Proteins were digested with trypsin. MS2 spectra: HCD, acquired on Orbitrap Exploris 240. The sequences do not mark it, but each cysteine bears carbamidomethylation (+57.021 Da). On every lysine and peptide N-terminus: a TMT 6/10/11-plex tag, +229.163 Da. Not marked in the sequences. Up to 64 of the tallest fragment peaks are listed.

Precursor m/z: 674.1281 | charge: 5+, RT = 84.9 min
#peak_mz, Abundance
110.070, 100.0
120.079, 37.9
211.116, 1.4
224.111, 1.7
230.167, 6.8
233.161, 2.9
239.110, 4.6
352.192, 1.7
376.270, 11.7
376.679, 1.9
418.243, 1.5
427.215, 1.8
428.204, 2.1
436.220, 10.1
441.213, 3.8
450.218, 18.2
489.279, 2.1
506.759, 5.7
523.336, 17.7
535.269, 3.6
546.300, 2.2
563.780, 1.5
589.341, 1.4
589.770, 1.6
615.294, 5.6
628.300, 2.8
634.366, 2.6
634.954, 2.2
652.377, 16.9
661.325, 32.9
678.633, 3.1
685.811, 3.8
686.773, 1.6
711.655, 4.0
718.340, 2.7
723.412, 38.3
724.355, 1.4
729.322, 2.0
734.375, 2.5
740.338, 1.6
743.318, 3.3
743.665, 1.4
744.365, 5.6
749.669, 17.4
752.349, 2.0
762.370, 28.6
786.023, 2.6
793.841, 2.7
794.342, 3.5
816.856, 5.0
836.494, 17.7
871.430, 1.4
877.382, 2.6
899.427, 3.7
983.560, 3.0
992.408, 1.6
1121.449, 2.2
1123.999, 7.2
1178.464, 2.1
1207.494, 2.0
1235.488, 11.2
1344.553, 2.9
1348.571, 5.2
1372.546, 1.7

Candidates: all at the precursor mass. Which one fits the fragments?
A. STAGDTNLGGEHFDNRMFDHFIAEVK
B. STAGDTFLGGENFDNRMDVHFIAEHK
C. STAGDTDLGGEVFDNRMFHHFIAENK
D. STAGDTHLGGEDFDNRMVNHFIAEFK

D, that is, STAGDTHLGGEDFDNRMVNHFIAEFK. Matched b and y fragment ions: 6 for A, 7 for B, 6 for C and 24 for D.

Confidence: 99%
Assignments:
  110.070 imm. H
  120.079 imm. F
  211.116 int. TH-CO
  230.167 tag ion
  239.110 int. TH
  352.192 int. THL
  376.270 y_1
  418.243 b_2
  441.213 b_7-H2O++
  450.218 b_7++
  489.279 b_3
  506.759 b_8++
  523.336 y_2
  535.269 b_9++
  546.300 b_4
  563.780 b_10++
  628.300 b_11++
  634.366 y_3-H2O
  634.954 b_16+++
  652.377 y_3
  661.325 b_5
  678.633 b_17+++
  685.811 b_12++
  711.655 b_18+++
  723.412 y_4
  734.375 a_6
  744.365 b_6-H2O
  749.669 b_19+++
  762.370 b_6
  816.856 b_14++
  836.494 y_5
  871.430 a_7
  899.427 b_7
  983.560 y_6
  1123.999 b_19++